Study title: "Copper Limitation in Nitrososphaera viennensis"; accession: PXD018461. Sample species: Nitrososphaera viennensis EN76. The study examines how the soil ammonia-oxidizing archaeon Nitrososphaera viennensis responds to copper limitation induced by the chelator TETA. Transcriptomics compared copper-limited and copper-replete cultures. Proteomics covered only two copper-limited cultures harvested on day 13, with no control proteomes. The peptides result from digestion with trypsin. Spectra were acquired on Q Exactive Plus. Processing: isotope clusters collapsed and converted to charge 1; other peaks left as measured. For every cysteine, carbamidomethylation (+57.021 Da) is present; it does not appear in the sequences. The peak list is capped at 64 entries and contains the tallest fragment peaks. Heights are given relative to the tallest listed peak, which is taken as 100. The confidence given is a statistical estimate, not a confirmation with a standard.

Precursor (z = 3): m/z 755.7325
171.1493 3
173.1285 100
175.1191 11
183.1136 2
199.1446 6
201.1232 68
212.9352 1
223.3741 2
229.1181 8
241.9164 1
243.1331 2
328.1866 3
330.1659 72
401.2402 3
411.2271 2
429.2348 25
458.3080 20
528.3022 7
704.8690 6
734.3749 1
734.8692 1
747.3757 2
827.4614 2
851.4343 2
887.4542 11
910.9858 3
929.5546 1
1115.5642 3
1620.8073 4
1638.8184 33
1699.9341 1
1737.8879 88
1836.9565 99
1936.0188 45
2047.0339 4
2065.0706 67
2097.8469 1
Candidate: SLEVVVETHRLDEANDVLAR (99%)
PTMs: none
Monoisotopic mass: 2264.1761 Da
Matched intensity: 97%
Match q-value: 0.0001
Source protein: NAD-dependent alcohol dehydrogenase (adh5, A0A060HK18)
Position in protein: 328-347
Organism: Nitrososphaera viennensis
Peaks accounted for: y1 = 175.1191, y4 = 458.3080, y8 = 887.4542, y10 = 1115.5642, y12^2 = 704.8690, y14 = 1638.8184, y15 = 1737.8879, y16 = 1836.9565, y17 = 1936.0188, y18 = 2065.0706, b2 = 201.1232, b3 = 330.1659, b4 = 429.2348, b5 = 528.3022, y14-H2O = 1620.8073, b2-H2O = 183.1136, b4-H2O = 411.2271, a2 = 173.1285, a4 = 401.2402, internal VV-CO = 171.1493, internal VV = 199.1446, internal EV = 229.1181, internal LE = 243.1331, internal EVV = 328.1866